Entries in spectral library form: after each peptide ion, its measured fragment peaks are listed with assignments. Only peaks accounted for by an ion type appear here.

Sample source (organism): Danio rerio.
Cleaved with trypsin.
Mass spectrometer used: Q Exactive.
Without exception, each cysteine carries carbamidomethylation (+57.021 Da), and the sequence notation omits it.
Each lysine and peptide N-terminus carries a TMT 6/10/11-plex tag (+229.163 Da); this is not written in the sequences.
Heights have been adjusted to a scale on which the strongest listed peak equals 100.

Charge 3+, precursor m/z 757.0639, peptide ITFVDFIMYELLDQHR
120.081; 53 <imm(F)>
136.076; 31 <imm(Y)>
175.119; 22 <y1+>
230.170; 17 <intact tag>
295.111; 6 <MY internal>
295.151; 5 <y2-NH3+>
315.260; 7 <a1+>
343.255; 17 <b1+>
423.211; 5 <y3-NH3+>
440.236; 30 <y3+>
444.303; 6 <b2+>
555.264; 6 <y4+>
591.368; 29 <b3+>
668.349; 6 <y5+>
690.437; 6 <b4+>
805.465; 100 <b5+>
910.475; 15 <y7+>
952.534; 22 <b6+>
1073.539; 7 <y8+>
Confidence: 0.99

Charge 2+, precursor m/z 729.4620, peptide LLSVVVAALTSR
158.093; 6 <y1-NH3+>
175.119; 30 <y1+>
230.170; 100 <intact tag>
286.175; 5 <SVV internal>
315.260; 43 <a1+>
343.255; 49 <b1+>
346.172; 7 <y3-NH3+>
456.339; 28 <b2+>
543.372; 36 <b3+>
614.447; 6 <a4+>
618.362; 6 <y6+>
624.430; 10 <b4-H2O+>
642.440; 31 <b4+>
717.425; 6 <y7+>
720.470; 6 <precursor-H2O++>
741.509; 51 <b5+>
816.495; 9 <y8+>
840.576; 17 <b6+>
911.615; 20 <b7+>
915.558; 9 <y9+>
982.654; 8 <b8+>
1002.597; 36 <y10+>
1115.682; 32 <y11+>
Confidence: 0.99

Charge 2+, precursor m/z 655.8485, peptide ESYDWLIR
136.076; 15 <imm(Y)>
158.092; 8 <y1-NH3+>
159.092; 27 <imm(W)>
175.119; 41 <y1+>
230.170; 100 <intact tag>
271.177; 7 <y2-NH3+>
288.203; 9 <y2+>
359.212; 10 <b1+>
587.368; 34 <y4+>
724.337; 33 <b4+>
Confidence: 0.98

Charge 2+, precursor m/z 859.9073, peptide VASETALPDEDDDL
185.093; 13 <PD-CO internal>
213.087; 35 <PD internal>
230.170; 12 <intact tag>
245.078; 6 <DE internal>
329.239; 29 <b1+>
342.131; 20 <PDE internal>
400.276; 19 <b2+>
457.157; 20 <PDED internal>
487.310; 21 <b3+>
572.185; 19 <PDEDD internal>
588.358; 8 <a4+>
616.351; 33 <b4+>
717.398; 60 <b5+>
770.427; 23 <b6-H2O+>
788.434; 100 <b6+>
873.526; 9 <a7+>
901.515; 25 <b7+>
Confidence: 0.99